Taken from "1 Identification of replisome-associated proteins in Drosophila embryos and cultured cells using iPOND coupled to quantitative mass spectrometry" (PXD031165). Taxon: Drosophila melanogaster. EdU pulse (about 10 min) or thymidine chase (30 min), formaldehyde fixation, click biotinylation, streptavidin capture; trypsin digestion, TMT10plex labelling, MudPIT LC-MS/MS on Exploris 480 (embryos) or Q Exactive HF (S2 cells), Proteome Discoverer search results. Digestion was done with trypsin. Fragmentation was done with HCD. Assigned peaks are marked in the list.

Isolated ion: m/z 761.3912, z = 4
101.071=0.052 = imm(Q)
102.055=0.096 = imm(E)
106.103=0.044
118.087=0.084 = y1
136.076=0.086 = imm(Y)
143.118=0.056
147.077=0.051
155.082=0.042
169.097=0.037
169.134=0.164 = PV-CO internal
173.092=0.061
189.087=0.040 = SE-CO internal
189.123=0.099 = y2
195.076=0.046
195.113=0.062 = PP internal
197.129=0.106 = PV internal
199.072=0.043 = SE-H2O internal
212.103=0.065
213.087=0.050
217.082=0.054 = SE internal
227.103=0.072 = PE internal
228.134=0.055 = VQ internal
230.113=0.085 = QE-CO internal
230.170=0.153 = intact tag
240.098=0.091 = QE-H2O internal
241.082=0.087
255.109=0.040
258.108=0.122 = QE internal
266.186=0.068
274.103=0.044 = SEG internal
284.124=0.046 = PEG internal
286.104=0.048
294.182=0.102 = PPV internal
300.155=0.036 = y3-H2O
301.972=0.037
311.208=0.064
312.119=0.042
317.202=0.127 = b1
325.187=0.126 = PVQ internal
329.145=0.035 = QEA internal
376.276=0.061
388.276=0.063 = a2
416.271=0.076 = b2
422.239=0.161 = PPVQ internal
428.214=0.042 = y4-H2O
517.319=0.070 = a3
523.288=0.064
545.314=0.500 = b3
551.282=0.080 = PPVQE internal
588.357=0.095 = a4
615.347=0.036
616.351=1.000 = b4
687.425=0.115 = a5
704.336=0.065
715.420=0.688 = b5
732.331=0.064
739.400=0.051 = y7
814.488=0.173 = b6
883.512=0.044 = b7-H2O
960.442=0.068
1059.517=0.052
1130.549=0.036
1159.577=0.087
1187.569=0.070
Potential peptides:
1. (tmt)-SVEAVVSSEGAVIDRPEGYEPPVQEAV: highly likely
Molecular formula: C130[13C]4H213N32[15N]O47
Monoisotopic mass: 3041.5396 Da
Intensity explained: 78%
Bond coverage: 9 of 26
Precursor neutral mass: 3041.536 Da
Order taken from the database: S7-E20, P21-E25